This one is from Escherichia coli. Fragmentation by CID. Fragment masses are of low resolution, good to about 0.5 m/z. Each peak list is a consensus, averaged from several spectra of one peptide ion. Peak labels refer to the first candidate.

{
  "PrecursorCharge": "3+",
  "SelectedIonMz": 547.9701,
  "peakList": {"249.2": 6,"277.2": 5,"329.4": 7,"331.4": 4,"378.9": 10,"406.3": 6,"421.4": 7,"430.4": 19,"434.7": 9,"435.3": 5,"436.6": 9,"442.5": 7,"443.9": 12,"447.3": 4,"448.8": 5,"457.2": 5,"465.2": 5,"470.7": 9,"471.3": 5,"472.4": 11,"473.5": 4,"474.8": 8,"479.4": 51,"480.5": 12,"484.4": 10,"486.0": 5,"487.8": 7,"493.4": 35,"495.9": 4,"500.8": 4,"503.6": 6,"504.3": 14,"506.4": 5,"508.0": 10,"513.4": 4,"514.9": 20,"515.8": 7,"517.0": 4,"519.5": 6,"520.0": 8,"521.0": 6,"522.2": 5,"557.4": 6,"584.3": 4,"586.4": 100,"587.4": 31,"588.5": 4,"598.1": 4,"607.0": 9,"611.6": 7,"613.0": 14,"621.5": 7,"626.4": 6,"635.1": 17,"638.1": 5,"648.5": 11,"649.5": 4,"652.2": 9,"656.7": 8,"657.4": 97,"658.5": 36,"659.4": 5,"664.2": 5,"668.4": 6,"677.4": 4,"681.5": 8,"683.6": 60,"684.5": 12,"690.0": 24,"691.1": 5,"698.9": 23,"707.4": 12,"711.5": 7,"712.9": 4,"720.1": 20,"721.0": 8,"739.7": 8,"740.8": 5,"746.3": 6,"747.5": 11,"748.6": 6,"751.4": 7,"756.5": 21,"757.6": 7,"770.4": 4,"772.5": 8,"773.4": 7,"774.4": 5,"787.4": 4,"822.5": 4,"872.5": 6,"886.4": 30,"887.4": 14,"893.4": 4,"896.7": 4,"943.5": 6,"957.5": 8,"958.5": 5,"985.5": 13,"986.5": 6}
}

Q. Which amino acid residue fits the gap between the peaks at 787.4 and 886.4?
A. Subtraction gives 99.0, which matches the residue mass of valine (V) (99.1).

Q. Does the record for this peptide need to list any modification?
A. No modification to report.

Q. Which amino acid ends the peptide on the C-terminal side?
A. Lysine [K].

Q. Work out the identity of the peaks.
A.
y4	430.4
y6	586.4
y7	657.4
y8	756.5
y8²⁺	378.9
y13²⁺	626.4
y14²⁺	683.6
b2	277.2
b7	787.4
b8	886.4
b8²⁺	443.9
b9	985.5
b9²⁺	493.4
b12²⁺	607.0
b14²⁺	712.9
b8-H2O²⁺	434.7
b9-H2O²⁺	484.4
b10-H2O²⁺	520.0
a2	249.2
y6+i	587.4
y7+i	658.5
y8+i	757.6
b8+i	887.4
b9+i	986.5

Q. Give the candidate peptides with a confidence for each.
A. YLNGHSDVVAGVVIAK (confidence 99%)

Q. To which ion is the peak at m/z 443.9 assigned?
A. The peak at m/z 443.9 is the ion b8²⁺, which here means the first 8 residues (YLNGHSDV), charge 2+.

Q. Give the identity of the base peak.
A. The signal at m/z 586.4 corresponds to y6, namely the last 6 residues (GVVIAK), charge 1+.

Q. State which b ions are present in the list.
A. b2, b7, b8, b9, b12 and b14.